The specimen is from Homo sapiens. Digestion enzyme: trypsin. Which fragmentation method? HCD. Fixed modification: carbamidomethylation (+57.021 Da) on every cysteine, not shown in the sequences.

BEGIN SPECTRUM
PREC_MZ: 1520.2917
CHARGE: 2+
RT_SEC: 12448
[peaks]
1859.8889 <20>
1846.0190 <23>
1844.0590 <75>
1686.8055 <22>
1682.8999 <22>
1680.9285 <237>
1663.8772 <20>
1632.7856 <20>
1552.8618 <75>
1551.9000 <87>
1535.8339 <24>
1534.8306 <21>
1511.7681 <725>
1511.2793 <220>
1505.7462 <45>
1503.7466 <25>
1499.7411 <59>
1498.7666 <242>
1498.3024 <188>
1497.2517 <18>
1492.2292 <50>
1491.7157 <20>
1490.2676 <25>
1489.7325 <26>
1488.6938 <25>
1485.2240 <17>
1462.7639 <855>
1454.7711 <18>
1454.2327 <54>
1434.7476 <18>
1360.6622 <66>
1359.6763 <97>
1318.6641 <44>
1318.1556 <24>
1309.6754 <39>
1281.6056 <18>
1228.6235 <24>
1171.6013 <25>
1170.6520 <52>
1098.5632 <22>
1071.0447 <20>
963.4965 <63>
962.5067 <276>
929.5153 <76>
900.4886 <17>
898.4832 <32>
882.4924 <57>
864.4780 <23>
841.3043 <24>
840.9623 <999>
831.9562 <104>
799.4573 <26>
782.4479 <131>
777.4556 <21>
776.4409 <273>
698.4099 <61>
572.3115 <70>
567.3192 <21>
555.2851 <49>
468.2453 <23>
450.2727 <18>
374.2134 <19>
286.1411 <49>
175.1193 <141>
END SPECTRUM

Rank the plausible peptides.
DGLVSLLTTSEGADEPQRLQFPLPTAQR
Confidence: secure, 99%

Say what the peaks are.
840.9623: y14++, 1462.7639: y27++, 1511.7681: p-NH3++, 962.5067: y17++, 1680.9285: y14, 1511.2793: p-H2O++, 175.1193: y1, 782.4479: y7, 831.9562: y14-H2O++, 1359.6763: b14, 1551.9000: y13, 929.5153: y8, 572.3115: y5, 698.4099: b7, 882.4924: b9-H2O, 1170.6520: y10, 286.1411: b3, 555.2851: y5-NH3, 898.4832: y15++, 799.4573: b8, 1171.6013: y21++, 1488.6938: b15, 1535.8339: y13-NH3 isotope, 1098.5632: b11-H2O, 567.3192: b6-H2O, 1534.8306: y13-NH3, 1663.8772: y14-NH3, 374.2134: y3, 900.4886: b9

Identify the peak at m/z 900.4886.
Identity of m/z 900.4886: b9 - the first 9 residues (DGLVSLLTT), charge 1+.

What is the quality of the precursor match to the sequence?
The mass error is +0.5 ppm, as the calculated m/z is 1520.2909.

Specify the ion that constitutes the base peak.
The peak at m/z 840.9623 belongs to y14++, i.e. the last 14 residues (EPQRLQFPLPTAQR), charge 2+.

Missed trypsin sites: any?
1: after R18.